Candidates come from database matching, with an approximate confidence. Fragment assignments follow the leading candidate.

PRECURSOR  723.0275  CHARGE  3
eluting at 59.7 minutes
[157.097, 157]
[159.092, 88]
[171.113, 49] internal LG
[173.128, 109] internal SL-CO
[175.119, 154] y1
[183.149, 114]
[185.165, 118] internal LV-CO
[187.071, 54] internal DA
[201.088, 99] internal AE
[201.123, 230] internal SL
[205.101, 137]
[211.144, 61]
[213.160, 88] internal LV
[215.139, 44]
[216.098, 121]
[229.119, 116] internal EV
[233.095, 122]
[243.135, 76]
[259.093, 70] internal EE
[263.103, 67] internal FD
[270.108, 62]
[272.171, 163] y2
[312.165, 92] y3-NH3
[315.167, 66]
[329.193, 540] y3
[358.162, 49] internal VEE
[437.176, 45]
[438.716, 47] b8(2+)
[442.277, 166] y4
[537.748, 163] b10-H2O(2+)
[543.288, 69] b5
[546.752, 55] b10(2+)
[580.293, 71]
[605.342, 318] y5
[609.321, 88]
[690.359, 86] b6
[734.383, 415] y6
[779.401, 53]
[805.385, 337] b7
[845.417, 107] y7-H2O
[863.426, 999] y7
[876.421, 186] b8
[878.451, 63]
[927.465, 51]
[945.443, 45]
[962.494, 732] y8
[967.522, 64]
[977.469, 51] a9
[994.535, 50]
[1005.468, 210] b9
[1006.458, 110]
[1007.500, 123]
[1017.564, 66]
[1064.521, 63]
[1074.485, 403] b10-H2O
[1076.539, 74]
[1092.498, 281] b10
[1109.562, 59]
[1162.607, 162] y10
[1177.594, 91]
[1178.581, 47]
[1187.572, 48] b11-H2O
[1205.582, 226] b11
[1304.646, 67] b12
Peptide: GTREVFDAESLVEEYLGPR [0.99]
Theoretical neutral mass: 2166.0593 Da
Precursor mass error: +0.6 ppm
Matched intensity: 76%
Backbone bonds with an ion: 14 of 18
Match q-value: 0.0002
Species: Frankia alni
Precursor neutral mass: 2166.061 Da
Order not shown by the fragments: G1-V5

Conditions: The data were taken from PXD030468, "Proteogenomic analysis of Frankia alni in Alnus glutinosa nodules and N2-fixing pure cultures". The sample was sourced from Frankia alni. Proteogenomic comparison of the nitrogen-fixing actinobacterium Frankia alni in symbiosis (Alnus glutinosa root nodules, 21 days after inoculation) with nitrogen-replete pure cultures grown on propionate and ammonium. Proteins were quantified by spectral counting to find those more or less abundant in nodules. The sample: strain: ACN14a. The enzyme used for digestion was trypsin. Instrument | Q Exactive HF.